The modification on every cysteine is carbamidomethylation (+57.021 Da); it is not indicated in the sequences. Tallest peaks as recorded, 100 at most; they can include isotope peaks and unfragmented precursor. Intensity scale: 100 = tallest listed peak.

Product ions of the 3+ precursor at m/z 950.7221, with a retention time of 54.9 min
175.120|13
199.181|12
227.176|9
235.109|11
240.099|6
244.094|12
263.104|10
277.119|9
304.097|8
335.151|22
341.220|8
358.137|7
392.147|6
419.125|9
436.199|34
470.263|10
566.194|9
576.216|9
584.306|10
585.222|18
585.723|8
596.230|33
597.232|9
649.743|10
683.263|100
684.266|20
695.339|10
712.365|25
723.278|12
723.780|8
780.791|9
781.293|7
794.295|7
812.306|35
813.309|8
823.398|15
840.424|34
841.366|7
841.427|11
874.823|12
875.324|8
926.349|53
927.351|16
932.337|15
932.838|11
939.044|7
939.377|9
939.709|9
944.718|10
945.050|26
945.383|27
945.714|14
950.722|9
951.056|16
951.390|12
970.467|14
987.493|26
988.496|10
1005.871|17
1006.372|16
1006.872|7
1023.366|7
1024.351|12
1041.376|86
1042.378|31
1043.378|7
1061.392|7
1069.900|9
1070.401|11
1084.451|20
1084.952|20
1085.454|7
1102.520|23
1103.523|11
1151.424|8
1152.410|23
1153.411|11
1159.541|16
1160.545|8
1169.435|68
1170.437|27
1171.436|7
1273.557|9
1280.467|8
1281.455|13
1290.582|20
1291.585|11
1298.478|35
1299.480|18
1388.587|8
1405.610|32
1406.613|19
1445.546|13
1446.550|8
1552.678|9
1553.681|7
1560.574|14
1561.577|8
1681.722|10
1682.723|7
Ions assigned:
- y1+, 175.120
- a2+, 199.181
- b2+, 227.176
- internal-FD-CO, 235.109
- internal-NE, 244.094
- internal-FD, 263.104
- internal-FE, 277.119
- internal-DGM, 304.097
- y2+, 335.151
- b3+, 341.220
- internal-NEN, 358.137
- internal-DFE, 392.147
- internal-DGMD, 419.125
- y3+, 436.199
- b4+, 470.263
- y9-H2O++, 576.216
- b5+, 584.306
- y9++, 585.222
- y9++ 13C, 585.723
- y4+, 596.230
- y4+ 13C, 597.232
- y10++, 649.743
- y5+, 683.263
- y5+ 13C, 684.266
- b6-NH3+, 695.339
- b6+, 712.365
- y11++, 723.278
- y11++ 13C, 723.780
- y12++, 780.791
- y12++ 13C, 781.293
- y6-H2O+, 794.295
- y6+, 812.306
- y6+ 13C, 813.309
- b7-NH3+, 823.398
- b7+, 840.424
- b7+ 13C, 841.427
- y14++, 874.823
- y14++ 13C, 875.324
- y7+, 926.349
- y7+ 13C, 927.351
- y15++, 932.337
- y15++ 13C, 932.838
- parent-H2O+++, 944.718
- parent-NH3+++, 945.050
- parent-NH3+++ 13C, 945.383
- parent-NH3+++ 13C2, 945.714
- parent+++, 950.722
- parent+++ 13C, 951.056
- parent+++ 13C2, 951.390
- b8-NH3+, 970.467
- b8+, 987.493
- b8+ 13C, 988.496
- y16++, 1005.871
- y16++ 13C, 1006.372
- y16++ 13C2, 1006.872
- y8-H2O+, 1023.366
- y8-NH3+, 1024.351
- y8+, 1041.376
- y8+ 13C, 1042.378
- y8+ 13C2, 1043.378
- y17-NH3++, 1061.392
- y17++, 1069.900
- y17++ 13C, 1070.401
- b9+, 1102.520
- b9+ 13C, 1103.523
- y9-H2O+, 1151.424
- y9-NH3+, 1152.410
- y9-NH3+ 13C, 1153.411
- b10+, 1159.541
- b10+ 13C, 1160.545
- y9+, 1169.435
- y9+ 13C, 1170.437
- y9+ 13C2, 1171.436
- b11-NH3+, 1273.557
- y10-H2O+, 1280.467
- y10-NH3+, 1281.455
- b11+, 1290.582
- b11+ 13C, 1291.585
- y10+, 1298.478
- y10+ 13C, 1299.480
- b12-NH3+, 1388.587
- b12+, 1405.610
- b12+ 13C, 1406.613
- y11+, 1445.546
- y11+ 13C, 1446.550
- b13+, 1552.678
- b13+ 13C, 1553.681
- y12+, 1560.574
- y12+ 13C, 1561.577
- b14+, 1681.722
- b14+ 13C, 1682.723
Call: IINENQQFDGMDFEQDNESCTCR
Probability: 99%
Modified residues: only the fixed ones
Matched intensity: 94%
Bonds covered: 21 of 22
Order not shown by the fragments: none

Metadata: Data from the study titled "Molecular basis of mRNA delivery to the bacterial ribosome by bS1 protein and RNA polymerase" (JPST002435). Organism of origin: Escherichia coli. Enzyme: trypsin. Fragment spectra were generated by HCD and measured on Orbitrap Fusion Lumos.